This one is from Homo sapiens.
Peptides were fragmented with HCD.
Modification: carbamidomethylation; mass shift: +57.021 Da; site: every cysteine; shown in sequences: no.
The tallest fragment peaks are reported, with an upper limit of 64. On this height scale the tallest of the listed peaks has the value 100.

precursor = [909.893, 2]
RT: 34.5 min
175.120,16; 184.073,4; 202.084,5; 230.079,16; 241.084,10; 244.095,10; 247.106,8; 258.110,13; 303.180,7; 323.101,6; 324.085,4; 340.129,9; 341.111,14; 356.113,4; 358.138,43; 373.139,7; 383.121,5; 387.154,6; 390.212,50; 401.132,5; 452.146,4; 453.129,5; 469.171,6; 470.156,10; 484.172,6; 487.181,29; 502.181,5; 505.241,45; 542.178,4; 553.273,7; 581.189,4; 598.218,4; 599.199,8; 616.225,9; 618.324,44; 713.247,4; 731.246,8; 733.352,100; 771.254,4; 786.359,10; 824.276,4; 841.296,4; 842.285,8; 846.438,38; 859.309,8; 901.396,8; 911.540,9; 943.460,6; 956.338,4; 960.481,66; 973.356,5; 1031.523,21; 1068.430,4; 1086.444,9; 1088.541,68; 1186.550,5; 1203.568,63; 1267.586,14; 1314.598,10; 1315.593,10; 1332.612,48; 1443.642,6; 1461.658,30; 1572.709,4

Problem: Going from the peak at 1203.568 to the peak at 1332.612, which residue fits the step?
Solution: Gap 129.044: glutamate (E), residue mass 129.043.

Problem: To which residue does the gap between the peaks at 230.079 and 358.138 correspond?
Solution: A difference of 128.059 is observed; it matches glutamine (Q), residue mass 128.059.

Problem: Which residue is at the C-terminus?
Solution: R = arginine.

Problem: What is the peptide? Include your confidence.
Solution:
  NDQEEDGANIDLDSQR	very strong

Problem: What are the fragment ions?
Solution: y1 at 175.120; a2 at 202.084; b2 at 230.079; internal-DQ at 244.095; internal-QE at 258.110; y2 at 303.180; b3-H2O at 340.129; b3-NH3 at 341.111; b3 at 358.138; internal-DQE at 373.139; internal-QEE at 387.154; y3 at 390.212; b4-H2O at 469.171; b4-NH3 at 470.156; b4 at 487.181; internal-DQEE at 502.181; y4 at 505.241; b5-H2O at 598.218; b5-NH3 at 599.199; b5 at 616.225; y5 at 618.324; b6-H2O at 713.247; b6 at 731.246; y6 at 733.352; b7-NH3 at 771.254; y14-H2O^2+ at 786.359; b8-H2O at 841.296; b8-NH3 at 842.285; y7 at 846.438; b8 at 859.309; y8-NH3 at 943.460; b9-NH3 at 956.338; y8 at 960.481; b9 at 973.356; y9 at 1031.523; b10-H2O at 1068.430; b10 at 1086.444; y10 at 1088.541; y11-NH3 at 1186.550; y11 at 1203.568; y12-H2O at 1314.598; y12-NH3 at 1315.593; y12 at 1332.612; y13-H2O at 1443.642; y13 at 1461.658

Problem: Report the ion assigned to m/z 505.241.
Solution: The m/z 505.241 peak is y4, meaning the last 4 residues (DSQR), charge 1+.

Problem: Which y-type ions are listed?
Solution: y1, y2, y3, y4, y5, y6, y7, y8, y9, y10, y11, y12 and y13.

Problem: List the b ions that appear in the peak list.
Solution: b2, b3, b4, b5, b6, b8, b9 and b10.

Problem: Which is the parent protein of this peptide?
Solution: 26S proteasome regulatory subunit 6A (PSMC3, P17980), residues 102 to 117.